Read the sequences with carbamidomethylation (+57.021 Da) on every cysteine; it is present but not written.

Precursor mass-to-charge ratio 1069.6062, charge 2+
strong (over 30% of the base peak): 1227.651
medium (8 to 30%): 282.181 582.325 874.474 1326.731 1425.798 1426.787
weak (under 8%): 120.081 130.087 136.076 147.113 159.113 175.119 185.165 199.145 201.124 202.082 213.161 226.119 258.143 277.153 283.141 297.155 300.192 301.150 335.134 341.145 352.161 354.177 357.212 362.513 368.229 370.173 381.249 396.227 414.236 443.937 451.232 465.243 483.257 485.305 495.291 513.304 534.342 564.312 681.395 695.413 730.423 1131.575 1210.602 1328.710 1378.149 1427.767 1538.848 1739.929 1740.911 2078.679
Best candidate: VLSVGGSIVVPQQPNEVFLR, probability 0.99
Modified residues: none | Monoisotopic mass: 2137.1895 Da | Precursor error: +3.9 ppm | Protein: Uridylate kinase (HMPREF9195_01489, A0AA87NPX6) | Location: 4-23 | Observed mass: 2137.198 Da
What each peak is: Imm-F 120.081; y1 175.119; a2 185.165; int. VV 199.145; int. LS 201.124; int. GGS 202.082; b2 213.161; int. PQ 226.119; int. GSI 258.143; b3-H2O 282.181; b3 300.192; int. SVGG 301.150; int. PNE 341.145; int. PQQ 354.177; int. LSVG 357.212; b4-H2O 381.249; int. PQQP 451.232; b6-H2O 495.291; b6 513.304; y4 534.342; b7-H2O 582.325; b8-H2O 695.413; y7 874.474; y10 1227.651; y11 1326.731; y12 1425.798; y13 1538.848; y16 1739.929

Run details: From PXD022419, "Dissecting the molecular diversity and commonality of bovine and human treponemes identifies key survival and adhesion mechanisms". Conditions of this sample: material: cell pellet. Cleavage enzyme: trypsin. The data come from Q Exactive.